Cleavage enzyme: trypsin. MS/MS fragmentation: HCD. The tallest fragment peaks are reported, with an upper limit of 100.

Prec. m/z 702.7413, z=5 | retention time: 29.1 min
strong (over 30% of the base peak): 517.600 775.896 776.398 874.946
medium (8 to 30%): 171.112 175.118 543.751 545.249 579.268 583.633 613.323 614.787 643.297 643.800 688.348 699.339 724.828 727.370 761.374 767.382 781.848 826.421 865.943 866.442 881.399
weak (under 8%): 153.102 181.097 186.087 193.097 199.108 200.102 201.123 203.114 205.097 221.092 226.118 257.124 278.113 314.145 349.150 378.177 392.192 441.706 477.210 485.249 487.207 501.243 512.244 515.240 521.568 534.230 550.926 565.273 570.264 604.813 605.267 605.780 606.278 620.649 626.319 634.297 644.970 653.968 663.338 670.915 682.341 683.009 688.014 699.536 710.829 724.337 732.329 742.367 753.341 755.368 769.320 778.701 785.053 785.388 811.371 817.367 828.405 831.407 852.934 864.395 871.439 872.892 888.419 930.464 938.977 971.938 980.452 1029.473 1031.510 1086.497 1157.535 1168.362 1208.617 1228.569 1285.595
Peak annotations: y_1 +R = 175.12, y_7 = 871.44, y_10 2+ +PTR = 613.32, y_12 2+ +PM = 727.37, y_12 3+ = 485.25, y_13 2+ +P = 775.90, y_13 3+ = 517.60, y_14 2+ +T = 826.42, y_15 2+ +P = 874.95, y_15 3+ = 583.63, y_16 2+ +Q = 938.98, y_16 3+ = 626.32, y_19 2+ +GGA = 1031.51, y_19 3+ = 688.01, y_20 3+ +Y = 742.37, y_21 3+ +G = 761.37, y_22 3+ +A = 785.05, b_2 +LS = 201.12, b_8 = 724.34, b_9 +S = 811.37, b_10 2+ +A = 441.71, b_11 +F = 1029.47, b_11 2+ = 515.24, b_12 +G = 1086.50, b_12 2+ = 543.75, b_13 +A = 1157.54, b_13 2+ = 579.27, b_14 +A = 1228.57, b_14 2+ = 614.79, b_15 +G = 1285.60, b_15 2+ = 643.30, b_16 2+ +Y = 724.83, b_17 2+ +G = 753.34, b_18 2+ +G = 781.85, b_19 2+ +A = 817.37, b_20 2+ +Q = 881.40, b_22 2+ +PT = 980.45, y_10-NH3 = 1208.62, y_10-NH3 2+ = 604.81, y_13-NH3 2+ = 767.38, y_15-H2O 2+ = 865.94, y_16-NH3 2+ = 930.46, b_10-H2O = 864.40, b_13-H2O 2+ = 570.26, b_14-H2O 2+ = 605.78, b_14-NH3 2+ = 606.28, b_15-H2O 2+ = 634.30, b_20-NH3 2+ = 872.89, b_22-NH3 2+ = 971.94, precursor-NH3 5+ = 699.34, internal PT-CO = 171.11, internal PT-H2O = 181.10, internal GGA = 186.09, internal GY-CO = 193.10, internal PT = 199.11, internal AQ = 200.10, internal FG = 205.10, internal GY = 221.09, internal QP = 226.12, internal GAQ = 257.12, internal GYG = 278.11, internal GGAQ = 314.15, internal AGYG = 349.15, b_15 2+ M+1 = 643.80, y_19 3+ M+1 = 688.35, precursor-NH3 5+ M+1 = 699.54, y_13 2+ M+1 = 776.40, y_22 3+ M+1 = 785.39, y_15-H2O 2+ M+1 = 866.44
Possible sequences:
1) LSSAHNGGSAFGAAGYGGAQPTPPMPTRPVSFHER - 99%
PTMs: none
Elemental formula: C153H229N47O47S
Theoretical neutral mass: 3508.6695 Da
Error: +0.2 ppm
Bonds covered: 20 of 34
Residues whose order the peaks leave open: L1-S2, S3-G8, P24-M25, P26-R28, P29-E34